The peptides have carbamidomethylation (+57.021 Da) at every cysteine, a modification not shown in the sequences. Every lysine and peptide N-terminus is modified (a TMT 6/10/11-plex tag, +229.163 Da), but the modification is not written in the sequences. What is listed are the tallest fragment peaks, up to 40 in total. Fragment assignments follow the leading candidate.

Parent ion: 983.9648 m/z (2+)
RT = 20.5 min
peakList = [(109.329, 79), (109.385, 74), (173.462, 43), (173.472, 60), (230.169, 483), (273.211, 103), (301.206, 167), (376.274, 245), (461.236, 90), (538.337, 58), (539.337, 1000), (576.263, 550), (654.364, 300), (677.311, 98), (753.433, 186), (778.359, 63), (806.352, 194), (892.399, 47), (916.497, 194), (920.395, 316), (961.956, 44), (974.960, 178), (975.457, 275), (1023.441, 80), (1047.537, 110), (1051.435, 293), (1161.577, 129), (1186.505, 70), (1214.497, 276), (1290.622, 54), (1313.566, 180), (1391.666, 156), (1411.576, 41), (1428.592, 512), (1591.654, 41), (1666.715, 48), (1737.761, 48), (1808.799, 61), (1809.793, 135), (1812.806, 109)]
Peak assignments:
- 376.274: y1
- 539.337: y2
- 654.364: y3
- 753.433: y4
- 916.497: y5
- 1047.537: y6
- 1161.577: y7
- 1290.622: y8
- 1391.666: y9
- 1666.715: y11
- 301.206: b1
- 461.236: b2
- 576.263: b3
- 677.311: b4
- 806.352: b5
- 920.395: b6
- 1051.435: b7
- 1214.497: b8
- 1313.566: b9
- 1428.592: b10
- 1591.654: b11
- 1411.576: b10-NH3
- 273.211: a1
- 778.359: a5
- 892.399: a6
- 1023.441: a7
- 1186.505: a8
- 974.960: precursor-H2O++
- 975.457: precursor-NH3++
- 230.169: intact tag
ID: ACDTENMYVDYK [99%]
PTMs: only the fixed ones
Formula: C79[13C]8H133N17[15N]2O28S2
Theoretical neutral mass: 1965.9218 Da
Mass error: -3.4 ppm
Share of listed intensity explained: 90%
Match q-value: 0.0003
Source protein: Pyruvate kinase (CTHT_0017880, G0S2N6)
Position in protein: 133-144
Order taken from the database: none

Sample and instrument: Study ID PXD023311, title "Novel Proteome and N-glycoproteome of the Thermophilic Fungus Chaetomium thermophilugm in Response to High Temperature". This one is from Thermochaetoides thermophila. Experimental condition: strain: CGMCC 3.17990; material: mycelium; medium: CCM medium; time: 3 days growth; temperature: 30, 50 and 55 °C mixed in one TMT set; fraction: 7. Proteolysis was carried out with trypsin. Spectra were acquired by HCD fragmentation; the instrument was Q Exactive Plus.